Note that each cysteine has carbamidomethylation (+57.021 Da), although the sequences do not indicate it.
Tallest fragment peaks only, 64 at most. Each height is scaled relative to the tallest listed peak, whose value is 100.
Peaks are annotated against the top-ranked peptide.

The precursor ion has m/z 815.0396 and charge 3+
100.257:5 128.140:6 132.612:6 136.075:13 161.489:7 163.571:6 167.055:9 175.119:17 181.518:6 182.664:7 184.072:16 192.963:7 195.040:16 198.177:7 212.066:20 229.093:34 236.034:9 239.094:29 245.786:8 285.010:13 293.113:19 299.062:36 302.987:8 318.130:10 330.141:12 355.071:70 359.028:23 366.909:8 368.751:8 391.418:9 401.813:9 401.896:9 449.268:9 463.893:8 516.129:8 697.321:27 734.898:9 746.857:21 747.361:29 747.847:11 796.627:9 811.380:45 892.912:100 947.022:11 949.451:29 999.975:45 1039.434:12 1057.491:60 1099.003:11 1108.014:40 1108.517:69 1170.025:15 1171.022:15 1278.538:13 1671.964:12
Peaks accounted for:
- y1, 175.119
- y11²⁺, 697.321
- y12²⁺, 746.857
- y13²⁺, 811.380
- y14²⁺, 892.912
- y15²⁺, 949.451
- y16²⁺, 999.975
- y17²⁺, 1057.491
- y18²⁺, 1108.014
- b2, 229.093
- b3, 330.141
- y18-H2O²⁺, 1099.003
- b2-NH3, 212.066
- int YE, 293.113
- int TDT, 318.130
- immonium Y, 136.075
- y12²⁺ 13C, 747.361
- y18²⁺ 13C, 1108.517
Best match: NNTDTLYEVVCLESESERER (prob. 0.90)
Modifications: only the fixed ones
Theoretical neutral mass: 2442.0969 Da
Intensity explained: 56%
Backbone bonds with an ion: 9 of 19
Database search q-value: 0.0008
Protein match: Rab GTPase-activating protein 1 (RABGAP1, Q9Y3P9)
Residues: 466-485
Organism: Homo sapiens

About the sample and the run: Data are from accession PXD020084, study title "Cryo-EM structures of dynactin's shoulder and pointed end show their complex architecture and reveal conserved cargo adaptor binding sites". The sample analysed here came from Homo sapiens. Purified dynactin crosslinked with BS3, acetone precipitated, reduced, alkylated, Lys-C/trypsin digested; crosslinks enriched by SCX or peptide SEC fractionation; nanoLC on 50 cm EASY-Spray column, Orbitrap Fusion Lumos data-dependent acquisition. Sample conditions: run type: fraction series; material: purified dynactin complex from brain; treatment: BS3 crosslinking; dose: 1.5 mM BS3; time: 2 hours crosslinking at 4 °C; extract: strong cation exchange crosslink enrichment; fraction: SCX fractions 24-27. The digestion used trypsin. Measurements were performed with Orbitrap Fusion Lumos as the instrument.